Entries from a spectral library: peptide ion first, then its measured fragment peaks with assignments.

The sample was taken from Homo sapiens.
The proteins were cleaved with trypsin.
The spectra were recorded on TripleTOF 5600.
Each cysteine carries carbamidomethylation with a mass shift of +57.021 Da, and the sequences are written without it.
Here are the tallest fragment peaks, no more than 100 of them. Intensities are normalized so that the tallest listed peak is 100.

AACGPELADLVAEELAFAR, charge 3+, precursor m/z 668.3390
86.100 37
183.149 18
212.118 20
218.115 18
249.160 31
261.157 20
300.158 18 int LAD
327.171 18
393.223 37 y3
394.218 20
430.218 18
433.222 24
434.217 37
447.231 24 y4-NH3
464.272 73
537.306 19
538.280 18
540.217 24
569.269 18
577.354 37 y5
625.378 20
698.929 31
699.311 44 b7
706.389 63 y6
729.343 18
735.406 31
765.391 18 y14-NH3^2
818.464 18
826.485 20
835.448 84
836.394 19
838.451 18
885.350 24
885.390 80 b9
887.473 18
906.437 49
906.469 100 y8
906.490 43
980.449 31 b10-H2O
998.462 40 b10
1005.542 24 y9
1006.585 22
1093.526 12
1097.507 12
1124.564 12
1168.589 24 b12
1190.544 12
1249.745 12
1304.722 26
1417.773 12 y13
1469.827 12
ID confidence: 99%

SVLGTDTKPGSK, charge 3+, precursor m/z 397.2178
84.045 7
84.084 7
86.096 18 L/I immonium
88.039 13 D immonium
102.055 10
129.102 16
136.075 9
147.115 7 y1
159.114 37 a2
187.106 25 b2
217.082 10
226.115 7
227.065 7
234.146 8 y2
244.094 66
245.076 10
261.158 12
263.139 7
284.126 16
312.149 8
331.197 50
331.209 16
346.142 8
357.178 58
362.207 7
383.201 33
388.209 13
388.226 24 y4
404.166 8
417.195 9
417.228 10 y8^2
421.175 11
421.196 28
433.259 8
436.738 10 y9-H2O^2
437.206 22
445.215 11
445.735 26 y9^2
454.233 30
464.727 7
493.276 11 y10-H2O^2
502.258 18
502.281 100 y10^2
525.270 19
532.204 8
532.236 23
548.257 7
550.232 41
556.275 7
593.329 9
617.373 12 y6
619.291 11
640.304 12
647.234 9
647.250 8
665.232 24
665.265 42
732.403 10 y7
736.297 12
890.464 13 y9
ID confidence: 99%